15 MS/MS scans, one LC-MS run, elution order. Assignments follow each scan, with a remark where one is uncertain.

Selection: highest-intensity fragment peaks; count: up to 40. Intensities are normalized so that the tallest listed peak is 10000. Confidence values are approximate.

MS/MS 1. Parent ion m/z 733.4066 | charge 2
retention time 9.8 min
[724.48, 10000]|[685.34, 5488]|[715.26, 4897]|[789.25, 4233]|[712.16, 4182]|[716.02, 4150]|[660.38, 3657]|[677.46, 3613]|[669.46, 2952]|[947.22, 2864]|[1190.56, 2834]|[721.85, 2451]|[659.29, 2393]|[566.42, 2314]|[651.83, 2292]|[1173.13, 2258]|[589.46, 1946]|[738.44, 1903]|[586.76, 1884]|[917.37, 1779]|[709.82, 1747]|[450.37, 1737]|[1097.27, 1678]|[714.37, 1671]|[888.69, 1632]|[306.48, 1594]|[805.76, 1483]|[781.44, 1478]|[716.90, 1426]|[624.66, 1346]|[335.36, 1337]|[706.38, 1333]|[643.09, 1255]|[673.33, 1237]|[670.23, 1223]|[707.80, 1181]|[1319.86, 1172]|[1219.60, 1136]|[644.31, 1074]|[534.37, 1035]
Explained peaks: -
Candidates: not identified
Precursor neutral mass: 1464.799 Da

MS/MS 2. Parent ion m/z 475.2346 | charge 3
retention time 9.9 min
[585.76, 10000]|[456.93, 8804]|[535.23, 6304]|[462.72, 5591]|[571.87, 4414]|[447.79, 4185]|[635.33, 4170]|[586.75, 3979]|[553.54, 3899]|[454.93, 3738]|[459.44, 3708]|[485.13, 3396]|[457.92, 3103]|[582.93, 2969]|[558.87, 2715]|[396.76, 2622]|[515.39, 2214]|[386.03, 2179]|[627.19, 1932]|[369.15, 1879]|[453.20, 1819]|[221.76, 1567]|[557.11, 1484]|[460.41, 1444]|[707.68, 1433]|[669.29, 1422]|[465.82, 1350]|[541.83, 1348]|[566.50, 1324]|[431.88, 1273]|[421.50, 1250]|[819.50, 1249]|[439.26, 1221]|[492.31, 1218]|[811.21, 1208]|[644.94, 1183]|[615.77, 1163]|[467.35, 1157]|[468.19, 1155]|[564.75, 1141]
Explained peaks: -
Candidates: no peptide assigned
Precursor neutral mass: 1422.682 Da

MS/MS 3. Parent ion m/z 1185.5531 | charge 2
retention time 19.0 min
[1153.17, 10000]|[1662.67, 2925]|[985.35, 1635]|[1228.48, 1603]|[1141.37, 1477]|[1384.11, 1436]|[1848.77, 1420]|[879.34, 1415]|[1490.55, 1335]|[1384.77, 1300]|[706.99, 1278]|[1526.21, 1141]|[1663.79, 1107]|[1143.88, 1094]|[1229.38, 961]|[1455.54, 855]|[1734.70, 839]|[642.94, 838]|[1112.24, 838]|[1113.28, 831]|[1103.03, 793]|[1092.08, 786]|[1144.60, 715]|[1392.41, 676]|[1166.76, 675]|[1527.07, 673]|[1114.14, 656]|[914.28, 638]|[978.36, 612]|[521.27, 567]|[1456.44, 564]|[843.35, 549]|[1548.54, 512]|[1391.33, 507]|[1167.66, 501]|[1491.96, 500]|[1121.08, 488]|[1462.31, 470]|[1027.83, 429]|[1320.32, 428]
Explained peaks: -
Candidates: no reliable match
Precursor neutral mass: 2369.092 Da

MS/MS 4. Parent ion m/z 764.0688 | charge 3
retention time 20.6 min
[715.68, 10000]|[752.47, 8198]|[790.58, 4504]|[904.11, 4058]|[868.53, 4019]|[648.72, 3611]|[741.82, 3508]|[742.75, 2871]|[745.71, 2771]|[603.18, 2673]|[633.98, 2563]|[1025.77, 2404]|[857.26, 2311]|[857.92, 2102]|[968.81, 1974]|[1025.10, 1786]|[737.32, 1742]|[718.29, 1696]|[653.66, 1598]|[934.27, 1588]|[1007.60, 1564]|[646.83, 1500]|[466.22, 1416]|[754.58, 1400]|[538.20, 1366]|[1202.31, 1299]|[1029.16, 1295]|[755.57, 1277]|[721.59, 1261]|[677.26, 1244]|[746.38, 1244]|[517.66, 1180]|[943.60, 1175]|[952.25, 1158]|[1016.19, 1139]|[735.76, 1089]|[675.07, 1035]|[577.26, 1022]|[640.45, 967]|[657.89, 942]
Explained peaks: -
Candidates: no reliable match
Precursor neutral mass: 2289.185 Da

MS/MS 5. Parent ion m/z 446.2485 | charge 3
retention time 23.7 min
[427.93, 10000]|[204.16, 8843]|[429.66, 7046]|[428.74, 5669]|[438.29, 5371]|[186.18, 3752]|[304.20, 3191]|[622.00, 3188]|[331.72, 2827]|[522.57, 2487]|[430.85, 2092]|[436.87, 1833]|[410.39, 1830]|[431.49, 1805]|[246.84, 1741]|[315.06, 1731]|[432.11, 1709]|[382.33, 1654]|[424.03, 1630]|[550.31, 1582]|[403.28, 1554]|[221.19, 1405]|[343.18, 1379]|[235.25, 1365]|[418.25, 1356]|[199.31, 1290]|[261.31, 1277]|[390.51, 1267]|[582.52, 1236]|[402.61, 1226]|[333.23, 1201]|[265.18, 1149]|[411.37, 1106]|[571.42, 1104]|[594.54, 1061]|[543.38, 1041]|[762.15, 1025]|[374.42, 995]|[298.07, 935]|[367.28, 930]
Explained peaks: -
Candidates: not identified
Precursor neutral mass: 1335.724 Da

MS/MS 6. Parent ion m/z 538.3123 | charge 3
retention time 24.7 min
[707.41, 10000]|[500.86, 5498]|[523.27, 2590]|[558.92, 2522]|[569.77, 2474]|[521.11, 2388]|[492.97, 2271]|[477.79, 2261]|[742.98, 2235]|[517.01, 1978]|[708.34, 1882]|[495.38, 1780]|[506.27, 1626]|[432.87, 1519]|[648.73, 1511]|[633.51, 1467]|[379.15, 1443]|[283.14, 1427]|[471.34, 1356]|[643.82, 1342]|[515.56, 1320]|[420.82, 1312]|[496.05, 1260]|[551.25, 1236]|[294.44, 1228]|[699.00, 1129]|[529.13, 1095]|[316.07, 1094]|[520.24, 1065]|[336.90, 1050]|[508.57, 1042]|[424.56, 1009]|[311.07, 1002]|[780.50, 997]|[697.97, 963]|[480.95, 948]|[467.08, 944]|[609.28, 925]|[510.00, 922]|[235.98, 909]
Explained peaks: -
Candidates: none found
Precursor neutral mass: 1611.915 Da

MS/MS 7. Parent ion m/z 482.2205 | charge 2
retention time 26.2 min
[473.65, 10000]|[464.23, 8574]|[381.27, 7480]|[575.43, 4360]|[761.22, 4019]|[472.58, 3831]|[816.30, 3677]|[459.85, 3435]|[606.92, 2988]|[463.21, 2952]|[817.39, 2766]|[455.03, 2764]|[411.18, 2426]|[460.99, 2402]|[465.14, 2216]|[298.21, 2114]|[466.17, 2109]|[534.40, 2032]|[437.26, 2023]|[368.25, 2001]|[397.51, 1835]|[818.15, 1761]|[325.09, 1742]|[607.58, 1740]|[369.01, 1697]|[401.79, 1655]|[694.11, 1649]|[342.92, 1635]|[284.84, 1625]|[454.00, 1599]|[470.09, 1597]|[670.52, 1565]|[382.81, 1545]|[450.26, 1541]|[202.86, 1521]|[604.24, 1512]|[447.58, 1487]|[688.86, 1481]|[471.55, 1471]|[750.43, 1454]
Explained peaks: 575.43 y4, 761.22 y5 +W, 381.27 y5^2, 202.86 b2 +DS, 473.65 parent-18^2
Candidates:
1. DSWNWQK [0.70]
Precursor neutral mass: 962.426 Da

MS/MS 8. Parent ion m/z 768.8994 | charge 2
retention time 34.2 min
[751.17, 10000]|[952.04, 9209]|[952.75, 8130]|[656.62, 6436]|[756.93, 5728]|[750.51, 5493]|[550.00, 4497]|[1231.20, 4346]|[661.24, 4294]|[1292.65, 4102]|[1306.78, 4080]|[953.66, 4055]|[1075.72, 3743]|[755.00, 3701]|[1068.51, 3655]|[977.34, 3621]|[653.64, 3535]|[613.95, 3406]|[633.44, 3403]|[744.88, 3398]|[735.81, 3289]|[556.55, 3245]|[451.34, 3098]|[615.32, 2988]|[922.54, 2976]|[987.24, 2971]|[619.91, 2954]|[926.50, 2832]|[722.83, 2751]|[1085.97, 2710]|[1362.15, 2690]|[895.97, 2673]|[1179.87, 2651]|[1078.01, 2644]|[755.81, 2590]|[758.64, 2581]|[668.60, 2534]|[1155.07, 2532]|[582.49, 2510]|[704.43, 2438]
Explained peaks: 451.34 y3 +YIR, 977.34 y8, 1306.78 y11 +VET, 987.24 b9, 1068.51 b10-18
Candidates:
1. TEVETNVVDVYIR [0.30]
Precursor neutral mass: 1535.784 Da

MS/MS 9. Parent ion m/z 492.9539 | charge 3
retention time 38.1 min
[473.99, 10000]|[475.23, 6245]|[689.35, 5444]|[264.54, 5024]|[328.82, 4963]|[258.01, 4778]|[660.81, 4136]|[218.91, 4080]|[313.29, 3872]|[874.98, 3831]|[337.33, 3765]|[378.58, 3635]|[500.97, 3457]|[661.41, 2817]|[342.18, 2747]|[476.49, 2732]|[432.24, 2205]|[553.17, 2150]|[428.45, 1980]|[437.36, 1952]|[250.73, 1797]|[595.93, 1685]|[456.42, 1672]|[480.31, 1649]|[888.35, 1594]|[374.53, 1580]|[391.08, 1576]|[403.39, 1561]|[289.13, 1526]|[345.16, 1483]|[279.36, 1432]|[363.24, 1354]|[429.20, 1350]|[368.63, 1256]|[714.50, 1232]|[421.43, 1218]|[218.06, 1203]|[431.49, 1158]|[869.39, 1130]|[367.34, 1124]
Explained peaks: -
Candidates: not identified
Precursor neutral mass: 1475.840 Da

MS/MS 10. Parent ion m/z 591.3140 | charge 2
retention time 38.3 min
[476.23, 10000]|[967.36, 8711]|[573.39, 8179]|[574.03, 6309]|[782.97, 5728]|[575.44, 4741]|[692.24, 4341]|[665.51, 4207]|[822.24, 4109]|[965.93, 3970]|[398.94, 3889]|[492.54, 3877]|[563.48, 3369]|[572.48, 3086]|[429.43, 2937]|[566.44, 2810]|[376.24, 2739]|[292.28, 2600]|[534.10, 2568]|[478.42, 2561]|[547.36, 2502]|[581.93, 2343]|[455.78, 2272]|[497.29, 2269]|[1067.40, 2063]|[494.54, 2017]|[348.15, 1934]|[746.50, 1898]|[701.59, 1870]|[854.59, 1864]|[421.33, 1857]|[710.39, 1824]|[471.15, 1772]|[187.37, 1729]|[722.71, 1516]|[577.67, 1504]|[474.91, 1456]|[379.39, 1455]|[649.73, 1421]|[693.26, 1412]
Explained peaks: -
Candidates: unassigned
Precursor neutral mass: 1180.613 Da

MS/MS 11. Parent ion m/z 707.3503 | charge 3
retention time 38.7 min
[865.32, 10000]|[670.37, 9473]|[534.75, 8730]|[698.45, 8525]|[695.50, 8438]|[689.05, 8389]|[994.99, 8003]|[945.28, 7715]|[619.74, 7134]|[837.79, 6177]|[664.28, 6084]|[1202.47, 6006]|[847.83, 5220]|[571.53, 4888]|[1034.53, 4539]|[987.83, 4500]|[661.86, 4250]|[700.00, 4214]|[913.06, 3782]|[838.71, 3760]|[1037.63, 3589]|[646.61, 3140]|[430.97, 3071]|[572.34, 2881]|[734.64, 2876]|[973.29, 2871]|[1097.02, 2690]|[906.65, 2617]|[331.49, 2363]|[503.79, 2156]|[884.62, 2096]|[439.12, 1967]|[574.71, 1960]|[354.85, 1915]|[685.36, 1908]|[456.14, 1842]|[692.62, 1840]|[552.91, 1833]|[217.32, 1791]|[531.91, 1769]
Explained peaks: -
Candidates: not identified
Precursor neutral mass: 2119.029 Da

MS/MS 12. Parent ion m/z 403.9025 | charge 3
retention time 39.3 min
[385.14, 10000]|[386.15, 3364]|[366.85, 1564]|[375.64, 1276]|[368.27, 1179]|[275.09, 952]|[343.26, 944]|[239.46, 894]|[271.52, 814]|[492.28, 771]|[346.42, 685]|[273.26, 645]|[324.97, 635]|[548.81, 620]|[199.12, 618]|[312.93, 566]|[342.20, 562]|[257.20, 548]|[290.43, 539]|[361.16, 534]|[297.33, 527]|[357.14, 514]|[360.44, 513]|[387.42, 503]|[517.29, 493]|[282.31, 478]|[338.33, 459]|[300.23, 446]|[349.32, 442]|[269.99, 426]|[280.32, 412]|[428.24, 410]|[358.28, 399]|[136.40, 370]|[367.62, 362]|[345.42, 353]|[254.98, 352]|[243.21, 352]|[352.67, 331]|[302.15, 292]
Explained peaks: 342.20 b3 +LID
Candidates:
1. LIDFKIEFGK [0.65]
Precursor neutral mass: 1208.686 Da

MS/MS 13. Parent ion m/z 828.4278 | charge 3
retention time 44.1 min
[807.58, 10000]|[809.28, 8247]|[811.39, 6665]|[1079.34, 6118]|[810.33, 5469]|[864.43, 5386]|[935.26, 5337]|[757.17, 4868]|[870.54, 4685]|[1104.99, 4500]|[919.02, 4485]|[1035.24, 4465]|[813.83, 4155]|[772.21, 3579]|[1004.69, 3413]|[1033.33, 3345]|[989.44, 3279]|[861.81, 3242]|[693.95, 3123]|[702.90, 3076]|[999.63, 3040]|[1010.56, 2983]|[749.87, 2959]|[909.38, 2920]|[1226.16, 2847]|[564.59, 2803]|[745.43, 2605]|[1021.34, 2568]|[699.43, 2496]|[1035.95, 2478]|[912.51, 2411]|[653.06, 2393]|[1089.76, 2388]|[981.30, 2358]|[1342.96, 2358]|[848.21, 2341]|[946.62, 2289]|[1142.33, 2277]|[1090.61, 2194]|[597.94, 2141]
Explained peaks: 848.21 y8, 1079.34 y10 +C[+57.0215]A, 807.58 y16^2, 864.43 y17^2 +I, 757.17 b7, 1142.33 b12, 653.06 b13^2 +Y, 702.90 b14^2 +V, 1089.76 b21^2, 909.38 b9-18, 693.95 b14-18^2, 809.28 b16-18^2
Candidates:
1. AFQPDVVIGTGGYVC[+57.0215]APVLYAASK [0.85]
Calculated monoisotopic mass: 2482.2566 Da | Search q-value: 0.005 | Precursor neutral mass: 2482.262 Da

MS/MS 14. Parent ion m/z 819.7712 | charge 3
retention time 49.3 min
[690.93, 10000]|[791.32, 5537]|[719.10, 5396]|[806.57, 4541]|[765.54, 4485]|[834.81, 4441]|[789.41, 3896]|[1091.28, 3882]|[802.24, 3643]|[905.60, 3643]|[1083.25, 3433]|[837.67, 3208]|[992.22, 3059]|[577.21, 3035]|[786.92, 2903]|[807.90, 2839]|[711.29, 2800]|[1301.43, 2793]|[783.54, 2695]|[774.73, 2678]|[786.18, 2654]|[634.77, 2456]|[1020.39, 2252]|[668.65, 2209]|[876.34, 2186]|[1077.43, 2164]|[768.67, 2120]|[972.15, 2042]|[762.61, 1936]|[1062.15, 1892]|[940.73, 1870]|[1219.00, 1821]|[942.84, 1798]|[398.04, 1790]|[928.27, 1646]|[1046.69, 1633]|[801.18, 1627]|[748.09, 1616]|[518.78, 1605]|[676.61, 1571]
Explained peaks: 789.41 y7, 876.34 y8 +S, 1020.39 y10 +SG, 1077.43 y11 +G, 577.21 b11^2, 690.93 b13^2 +QV, 719.10 b14^2 +G, 791.32 b16^2 +SG, 834.81 b17^2 +S, 905.60 b19^2 +AA
Candidates:
1. AAGLDLERVIDQVGSGSAANWSLK [0.85]
Calculated monoisotopic mass: 2456.2660 Da | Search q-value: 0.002 | Precursor neutral mass: 2456.292 Da

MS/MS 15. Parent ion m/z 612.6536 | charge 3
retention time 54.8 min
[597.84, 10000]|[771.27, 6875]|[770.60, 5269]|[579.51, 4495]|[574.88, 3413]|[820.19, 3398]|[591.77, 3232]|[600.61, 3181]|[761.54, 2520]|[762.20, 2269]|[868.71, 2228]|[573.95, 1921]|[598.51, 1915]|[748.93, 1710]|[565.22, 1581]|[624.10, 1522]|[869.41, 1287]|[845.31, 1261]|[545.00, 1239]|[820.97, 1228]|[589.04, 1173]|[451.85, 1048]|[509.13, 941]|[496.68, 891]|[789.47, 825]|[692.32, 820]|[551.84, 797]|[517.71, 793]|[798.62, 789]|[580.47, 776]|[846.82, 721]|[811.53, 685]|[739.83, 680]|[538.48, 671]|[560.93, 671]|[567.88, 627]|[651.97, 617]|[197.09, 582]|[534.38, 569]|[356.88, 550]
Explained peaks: -
Candidates: unknown
Precursor neutral mass: 1834.939 Da

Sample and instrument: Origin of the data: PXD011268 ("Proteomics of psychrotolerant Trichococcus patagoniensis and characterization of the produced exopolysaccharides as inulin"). The origin of the sample is Trichococcus patagoniensis. Sample details: strain: DSM 18806T; material: cells; treatment: growth at 30 °C; extract: French press lysate, in-gel tryptic digest; fraction: gel slice c. The peptides come from proteins digested with trypsin. Mass spectrometer: LTQ Orbitrap. Fragmentation method: CID. Fragment m/z values are accurate only to about 0.5.